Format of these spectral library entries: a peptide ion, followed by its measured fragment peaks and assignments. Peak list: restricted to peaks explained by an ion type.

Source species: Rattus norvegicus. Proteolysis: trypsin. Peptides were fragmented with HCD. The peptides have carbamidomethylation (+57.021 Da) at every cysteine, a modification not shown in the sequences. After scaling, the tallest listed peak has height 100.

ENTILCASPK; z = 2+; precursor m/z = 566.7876
- 129.102 (90) (y1-H2O);
- 133.043 (9) (imm. C(cam));
- 147.112 (25) (y1);
- 244.092 (26) (b2);
- 244.165 (22) (y2);
- 327.131 (12) (b3-H2O);
- 440.214 (10) (b4-H2O);
- 562.267 (42) (y5);
- 675.347 (100) (y6);
- 788.430 (24) (y7);
- 889.478 (26) (y8)
How sure: 99%

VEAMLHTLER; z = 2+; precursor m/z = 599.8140
- 104.052 (16) (imm. M);
- 110.070 (22) (imm. H);
- 175.117 (38) (y1);
- 201.121 (61) (a2);
- 229.115 (84) (b2);
- 243.130 (13) (int LE);
- 245.127 (13) (int ML);
- 300.151 (92) (b3);
- 328.175 (21) (y5^2);
- 384.716 (19) (y6^2);
- 431.189 (19) (b4);
- 450.236 (14) (y7^2);
- 485.754 (100) (y8^2);
- 518.286 (42) (y4);
- 541.267 (37) (y9-H2O^2);
- 550.274 (51) (y9^2);
- 590.808 (33) (prec-H2O^2);
- 591.307 (36) (prec-H2O^2 M+1);
- 655.343 (96) (y5);
- 768.423 (68) (y6);
- 899.466 (28) (y7);
- 970.500 (61) (y8)
How sure: 99%